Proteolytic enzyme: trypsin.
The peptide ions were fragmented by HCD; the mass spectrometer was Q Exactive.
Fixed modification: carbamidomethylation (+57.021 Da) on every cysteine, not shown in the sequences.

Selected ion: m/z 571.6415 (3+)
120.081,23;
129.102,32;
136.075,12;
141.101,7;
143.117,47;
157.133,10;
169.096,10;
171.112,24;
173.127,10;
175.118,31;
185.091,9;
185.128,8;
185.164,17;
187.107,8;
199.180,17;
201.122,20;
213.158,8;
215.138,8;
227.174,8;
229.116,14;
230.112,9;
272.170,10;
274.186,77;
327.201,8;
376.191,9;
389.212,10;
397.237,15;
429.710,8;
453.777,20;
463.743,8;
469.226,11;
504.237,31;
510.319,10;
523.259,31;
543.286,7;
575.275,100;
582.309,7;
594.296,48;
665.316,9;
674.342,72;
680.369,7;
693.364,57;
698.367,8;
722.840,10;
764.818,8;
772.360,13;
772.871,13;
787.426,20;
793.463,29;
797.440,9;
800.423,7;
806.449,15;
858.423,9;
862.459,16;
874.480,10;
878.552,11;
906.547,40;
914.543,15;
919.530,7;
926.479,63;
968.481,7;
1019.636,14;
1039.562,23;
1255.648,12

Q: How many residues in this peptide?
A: Residue count: 15.

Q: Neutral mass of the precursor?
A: 1711.903 Da, found by subtracting 1.00728 from the m/z and multiplying the difference by 3.

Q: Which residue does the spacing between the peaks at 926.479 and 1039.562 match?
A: Subtraction gives 113.083, which matches the residue mass of leucine or isoleucine (L/I) (113.084).

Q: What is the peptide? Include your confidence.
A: {"IDTKPELEIVADDVR": "99%"}

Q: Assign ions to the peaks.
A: 175.118 is y1+, 201.122 is a2+, 229.116 is b2+, 274.186 is y2+, 327.201 is int. TKP, 389.212 is y3+, 463.743 is b8++, 469.226 is int. PELE, 504.237 is y4+, 575.275 is y5+, 582.309 is int. PELEI, 674.342 is y6+, 787.426 is y7+, 797.440 is b7+, 926.479 is b8+, 1039.562 is b9+, 1255.648 is y11+

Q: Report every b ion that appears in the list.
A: b2, b7, b8 and b9.

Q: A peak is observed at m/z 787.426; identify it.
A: m/z 787.426, ion y7+, the last 7 residues (IVADDVR), charge 1+.

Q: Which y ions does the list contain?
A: y1, y2, y3, y4, y5, y6, y7 and y11.

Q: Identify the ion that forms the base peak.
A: The ion observed at m/z 575.275 is y5+. It represents the last 5 residues (ADDVR), charge 1+.